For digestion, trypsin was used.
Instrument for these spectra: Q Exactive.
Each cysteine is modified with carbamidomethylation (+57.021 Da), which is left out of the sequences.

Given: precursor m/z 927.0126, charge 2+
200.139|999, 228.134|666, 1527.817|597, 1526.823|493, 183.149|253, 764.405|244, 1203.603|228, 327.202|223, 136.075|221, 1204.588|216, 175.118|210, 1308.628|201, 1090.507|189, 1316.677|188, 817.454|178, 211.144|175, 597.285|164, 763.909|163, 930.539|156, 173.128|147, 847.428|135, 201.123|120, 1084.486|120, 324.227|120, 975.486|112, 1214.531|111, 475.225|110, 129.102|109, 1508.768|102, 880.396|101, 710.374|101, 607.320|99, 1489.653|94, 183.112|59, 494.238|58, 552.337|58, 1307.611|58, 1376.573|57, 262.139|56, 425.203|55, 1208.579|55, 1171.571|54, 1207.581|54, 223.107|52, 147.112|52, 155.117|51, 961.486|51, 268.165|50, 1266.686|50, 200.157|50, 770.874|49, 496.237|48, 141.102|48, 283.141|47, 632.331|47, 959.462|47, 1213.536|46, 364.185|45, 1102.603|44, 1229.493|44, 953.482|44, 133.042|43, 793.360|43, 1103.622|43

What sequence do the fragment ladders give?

The neutral mass of the precursor (m/z 927.0126, 2+) is 1852.011 Da.

y-ion series, C-terminus onward, starting at 19.018 (water plus a proton):
y1 147.112: +128.094 = K
y2 262.139: +115.027 = D
y3 425.203: +163.064 = Y
y4 496.237: +71.034 = A
y5 597.285: +101.048 = T
y6 710.374: +113.089 = L/I
y7 847.428: +137.054 = H
y8 975.486: +128.058 = Q
y9 1090.507: +115.021 = D
y10 1203.603: +113.096 = L/I
y11 1316.677: +113.074 = L/I
y13 1526.823: +210.146 = maybe L/I + P; order not shown
Last y ion to MH+: 326.19 = a stretch that the mass alone does not identify

Here is the b series, read from the N-terminus and starting from a proton (1.007):
b2 228.134: +227.127 = maybe A + R, or L/I + N, or Q + V; order not shown
b3 327.202: +99.068 = V

So far the sequence reads [227.127 Da]V[210.146 Da]LLDQHLTAYDK, with masses in place of the unread parts. Read L as L or I.

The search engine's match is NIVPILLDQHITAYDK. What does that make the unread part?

227.127 Da is NI, whose residues add up to 227.127.
210.146 Da is PI, whose residues add up to 210.137.
Total: 1852.009 Da calculated, 1852.011 Da from the precursor.

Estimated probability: 99%
Fragment ions: 129.102 is y1-H2O, 136.075 is imm. Y, 147.112 is y1, 183.149 is internal PI-CO, 200.139 is a2, 211.144 is internal PI, 228.134 is b2, 262.139 is y2, 324.227 is internal PIL, 327.202 is b3, 425.203 is y3, 496.237 is y4, 552.337 is internal PILLD, 597.285 is y5, 710.374 is y6, 763.909 is y13^2+, 764.405 is y13^2+ iso1, 847.428 is y7, 975.486 is y8, 1090.507 is y9, 1203.603 is y10, 1316.677 is y11, 1526.823 is y13, 1527.817 is y13 iso1